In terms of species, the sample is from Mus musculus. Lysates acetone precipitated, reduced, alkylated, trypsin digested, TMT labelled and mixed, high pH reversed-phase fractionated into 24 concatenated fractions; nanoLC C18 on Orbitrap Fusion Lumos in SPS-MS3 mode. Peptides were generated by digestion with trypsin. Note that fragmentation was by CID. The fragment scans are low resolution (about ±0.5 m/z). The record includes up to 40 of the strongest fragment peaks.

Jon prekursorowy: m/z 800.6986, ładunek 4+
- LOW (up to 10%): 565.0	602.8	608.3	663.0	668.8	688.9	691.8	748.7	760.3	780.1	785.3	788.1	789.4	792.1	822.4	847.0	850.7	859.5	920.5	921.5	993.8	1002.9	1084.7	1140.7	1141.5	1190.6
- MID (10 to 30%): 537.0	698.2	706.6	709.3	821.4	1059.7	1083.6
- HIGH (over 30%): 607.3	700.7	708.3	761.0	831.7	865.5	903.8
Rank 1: (tmt)-RPPPVPAQPPEPEALPTIYVITPTYAR
Confidence in the match: 90%
Modifications: a TMT 6/10/11-plex tag on the N-terminus; Bond coverage: 8 of 26; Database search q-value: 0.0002; Neutral mass: 3198.765 Da; Order not fixed by the main ion series: R1-Q8, P9-A14, P16-I18, P23-R27
Peak assignments: 903.8 b15++, 607.3 y5, 708.3 y6, 698.2 b11++ or y12++, 821.4 y7, 537.0 b8++, 1083.6 y9, 709.3 y6 isotope, 822.4 y7 isotope, 847.0 b14++, 608.3 y5 isotope, 920.5 y8, 1140.7 b19++, 1084.7 y9 isotope, 921.5 y8 isotope